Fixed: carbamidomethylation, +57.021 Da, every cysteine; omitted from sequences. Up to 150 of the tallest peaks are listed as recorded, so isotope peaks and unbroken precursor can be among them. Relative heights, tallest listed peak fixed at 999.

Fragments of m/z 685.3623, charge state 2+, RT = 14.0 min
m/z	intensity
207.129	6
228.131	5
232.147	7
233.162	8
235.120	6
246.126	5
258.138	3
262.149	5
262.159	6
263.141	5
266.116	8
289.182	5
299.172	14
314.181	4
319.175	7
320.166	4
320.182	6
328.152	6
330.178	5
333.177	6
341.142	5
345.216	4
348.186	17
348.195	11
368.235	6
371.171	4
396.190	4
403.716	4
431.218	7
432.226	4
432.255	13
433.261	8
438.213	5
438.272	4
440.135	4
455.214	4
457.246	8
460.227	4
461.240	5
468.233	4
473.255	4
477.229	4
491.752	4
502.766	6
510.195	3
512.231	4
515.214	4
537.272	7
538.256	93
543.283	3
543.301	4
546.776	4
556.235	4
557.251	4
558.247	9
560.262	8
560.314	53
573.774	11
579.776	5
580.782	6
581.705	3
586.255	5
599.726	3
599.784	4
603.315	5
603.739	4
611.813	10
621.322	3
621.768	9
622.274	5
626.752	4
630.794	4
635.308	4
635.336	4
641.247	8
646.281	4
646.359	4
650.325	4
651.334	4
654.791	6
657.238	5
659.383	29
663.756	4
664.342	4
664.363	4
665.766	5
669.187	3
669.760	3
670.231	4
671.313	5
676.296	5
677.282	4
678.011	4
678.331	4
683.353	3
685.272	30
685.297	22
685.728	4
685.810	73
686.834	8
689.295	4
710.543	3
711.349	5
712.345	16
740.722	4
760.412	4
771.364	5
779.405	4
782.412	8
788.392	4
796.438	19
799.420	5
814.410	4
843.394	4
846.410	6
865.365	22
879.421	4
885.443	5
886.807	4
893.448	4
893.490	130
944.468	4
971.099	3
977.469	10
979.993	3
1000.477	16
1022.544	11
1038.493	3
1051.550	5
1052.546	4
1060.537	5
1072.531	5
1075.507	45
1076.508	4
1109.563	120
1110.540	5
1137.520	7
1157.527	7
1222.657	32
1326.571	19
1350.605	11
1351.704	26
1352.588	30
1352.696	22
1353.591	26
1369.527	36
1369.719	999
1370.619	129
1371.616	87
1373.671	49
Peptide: FLSEPHVQISGR (toss-up, 50%) or FLSEPHVQLSGR (toss-up, 50%)
Leucine and isoleucine cannot be told apart here.
Annotation (best match): a2 at 233.162, y3 at 319.175, b3-H2O at 330.178, b3 at 348.195, y4 at 432.255, y4 isotope at 433.261, b4 at 477.229, y9-H2O^2+ at 502.766, y5-NH3 at 543.283, y10-NH3^2+ at 546.776, y5 at 560.314, y11-NH3^2+ at 603.315, y6 at 659.383, a6 at 683.353, b6 at 711.349, y7-NH3 at 779.405, y7 at 796.438, y8 at 893.490, y9 at 1022.544, b9 at 1051.550, b9 isotope at 1052.546, y10 at 1109.563, y11 at 1222.657, p at 1369.719

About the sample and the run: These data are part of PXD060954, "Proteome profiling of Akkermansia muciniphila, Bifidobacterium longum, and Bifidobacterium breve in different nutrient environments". The sample was obtained from Akkermansia muciniphila ATCC BAA-835. Sample details: strain: ATCC BAA-835; treatment: monoculture; medium: BHI base medium; material: cell pellet; time: 24 h. Digestion of the proteins employed trypsin. For these measurements the instrument was timsTOF Pro.